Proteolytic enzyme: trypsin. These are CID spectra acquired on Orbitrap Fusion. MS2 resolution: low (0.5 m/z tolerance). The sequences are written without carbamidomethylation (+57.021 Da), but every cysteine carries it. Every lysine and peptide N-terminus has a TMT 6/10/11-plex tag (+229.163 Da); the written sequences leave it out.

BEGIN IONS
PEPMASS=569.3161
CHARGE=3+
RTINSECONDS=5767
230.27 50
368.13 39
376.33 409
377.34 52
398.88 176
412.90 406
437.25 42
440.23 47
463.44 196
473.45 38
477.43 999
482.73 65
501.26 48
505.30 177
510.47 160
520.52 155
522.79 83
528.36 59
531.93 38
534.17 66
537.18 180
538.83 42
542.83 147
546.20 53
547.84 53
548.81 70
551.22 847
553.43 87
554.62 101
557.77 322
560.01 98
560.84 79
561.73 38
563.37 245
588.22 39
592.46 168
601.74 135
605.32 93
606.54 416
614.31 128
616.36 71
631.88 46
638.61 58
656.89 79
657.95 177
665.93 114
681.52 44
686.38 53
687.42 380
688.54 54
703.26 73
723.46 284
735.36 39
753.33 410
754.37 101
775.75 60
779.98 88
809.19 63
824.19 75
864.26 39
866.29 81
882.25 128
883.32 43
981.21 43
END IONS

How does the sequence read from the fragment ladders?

The precursor appears at m/z 569.3161 with charge 3+; its neutral mass is 1704.926 Da.

From the C-terminus, the y series, with water plus one proton (19.018) as its origin:
y1 376.33: +357.31 = K(+229.16)
y2 505.30: +128.97 = E
y3 606.54: +101.24 = T
y4 753.33: +146.79 = F
y5 882.25: +128.92 = E
From the final y ion to the full peptide (MH+): 823.68 = a gap that this step does not resolve

b series (read from the N-terminus; start 1.007, a proton):
b? 616.36: +615.35 = a gap that this step does not resolve
b? 687.42: +71.06 = A

From b 687.42, y 882.25 and the neutral mass: 137.27 = H

What the steps support is <615.35>AHEFTEK; they leave the rest open.

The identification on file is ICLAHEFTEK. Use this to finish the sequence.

615.35 = [+229.1629]-IC[+57.0215]L (calculated 615.362)
The peptide's calculated mass is 1704.927 Da.

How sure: 0.99
Ions assigned: 376.33 y1; 505.30 y2; 606.54 y3; 753.33 y4; 882.25 y5; 510.47 y6++; 616.36 b3; 687.42 b4; 412.90 b5++; 477.43 b6++; 551.22 b7++; 601.74 b8++; 665.93 b9++; 735.36 y4-H2O; 592.46 b8-H2O++; 563.37 p-H2O+++; 688.54 b4 13C; 754.37 y4 13C; 883.32 y5 13C